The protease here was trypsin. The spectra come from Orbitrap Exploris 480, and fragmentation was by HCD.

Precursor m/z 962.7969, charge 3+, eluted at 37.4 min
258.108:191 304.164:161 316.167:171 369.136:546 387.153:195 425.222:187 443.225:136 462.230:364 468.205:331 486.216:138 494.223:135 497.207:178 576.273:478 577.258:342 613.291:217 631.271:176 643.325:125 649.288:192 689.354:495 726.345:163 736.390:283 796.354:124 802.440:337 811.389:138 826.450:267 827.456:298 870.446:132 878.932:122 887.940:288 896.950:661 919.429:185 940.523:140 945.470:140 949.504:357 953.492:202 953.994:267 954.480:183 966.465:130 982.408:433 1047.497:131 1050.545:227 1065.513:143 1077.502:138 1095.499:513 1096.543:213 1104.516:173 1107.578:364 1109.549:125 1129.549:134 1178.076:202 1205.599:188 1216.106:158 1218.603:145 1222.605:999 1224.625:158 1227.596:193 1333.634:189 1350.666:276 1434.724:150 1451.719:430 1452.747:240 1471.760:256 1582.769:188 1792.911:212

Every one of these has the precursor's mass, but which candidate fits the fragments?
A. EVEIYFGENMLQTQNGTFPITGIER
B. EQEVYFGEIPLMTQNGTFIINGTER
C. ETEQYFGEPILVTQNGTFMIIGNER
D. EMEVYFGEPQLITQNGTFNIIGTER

Choose B, EQEVYFGEIPLMTQNGTFIINGTER.

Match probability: 90%
Explained peaks: b3-18 at 369.136, b9 at 1095.499, y6 at 689.354, y5 at 576.273, b8 at 982.408, y10 at 1107.578, y4 at 462.230, y8 at 949.504, y7 at 802.440, b4-18 at 468.205, y16-17^2 at 887.940, y9 at 1050.545, b3 at 387.153, b5 at 649.288, b2 at 258.108, b5-18 at 631.271, y2 at 304.164, b4 at 486.216, b9-18 at 1077.502, b6 at 796.354